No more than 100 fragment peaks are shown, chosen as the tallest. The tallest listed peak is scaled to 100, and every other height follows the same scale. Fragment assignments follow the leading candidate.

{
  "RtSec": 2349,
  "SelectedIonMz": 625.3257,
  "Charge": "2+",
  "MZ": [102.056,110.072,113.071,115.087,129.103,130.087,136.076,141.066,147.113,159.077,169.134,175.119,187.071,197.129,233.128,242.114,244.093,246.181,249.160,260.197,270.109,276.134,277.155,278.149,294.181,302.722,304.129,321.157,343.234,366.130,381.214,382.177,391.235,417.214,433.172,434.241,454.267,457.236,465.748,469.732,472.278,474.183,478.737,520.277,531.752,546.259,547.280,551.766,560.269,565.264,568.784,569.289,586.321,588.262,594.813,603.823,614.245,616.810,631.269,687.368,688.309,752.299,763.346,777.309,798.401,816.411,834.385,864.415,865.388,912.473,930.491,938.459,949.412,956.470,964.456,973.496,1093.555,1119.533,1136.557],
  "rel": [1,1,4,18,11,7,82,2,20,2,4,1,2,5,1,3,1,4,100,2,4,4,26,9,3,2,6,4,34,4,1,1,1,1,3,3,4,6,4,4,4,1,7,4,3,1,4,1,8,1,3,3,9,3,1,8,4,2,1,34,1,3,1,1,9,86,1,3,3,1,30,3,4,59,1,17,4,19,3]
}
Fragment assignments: y1 = 147.113; y2 = 246.181; y3 = 343.234; y4 = 472.278; y5 = 586.321; y6 = 687.368; y7 = 816.411; y8 = 973.496; y9 = 1136.557; y9^2 = 568.784; b2 = 277.155; b3 = 434.241; y1-H2O = 129.103; y1-NH3 = 130.087; y4-H2O = 454.267; y5-NH3 = 569.289; y7-H2O = 798.401; y8-NH3 = 956.470; y8-NH3^2 = 478.737; y9-NH3 = 1119.533; y9-NH3^2 = 560.269; b3-NH3 = 417.214; b4-NH3 = 546.259; a2 = 249.160; parent-NH3^2 = 616.810; internal PV-CO = 169.134; internal PV = 197.129; internal NE = 244.093; internal YR[+0.9840] = 321.157; internal ETNE = 474.183; Imm-E = 102.056; Imm-Y = 136.076
What it could be:
#1 LYR[+0.9840]ETNEPVK - very high, 99%
PTMs: citrullination on R3 | Formula: C55H88N14O19 | Calculated monoisotopic mass: 1248.6350 Da | Matched intensity: 76% | Backbone bonds with an ion: 9 of 9 | From protein: X-ray repair cross-complementing protein 6 (XRCC6, P12956) | Position in protein: 288-297 | Measured neutral mass: 1248.637 Da | Residues whose order the peaks leave open: none

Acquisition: Sample source (organism): Homo sapiens. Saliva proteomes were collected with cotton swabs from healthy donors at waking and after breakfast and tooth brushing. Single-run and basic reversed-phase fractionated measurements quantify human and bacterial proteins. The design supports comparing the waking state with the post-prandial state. The sample: material: saliva; clinical group: healthy; fraction: 3. The peptides come from proteins digested with trypsin. Precursor fragmentation: HCD.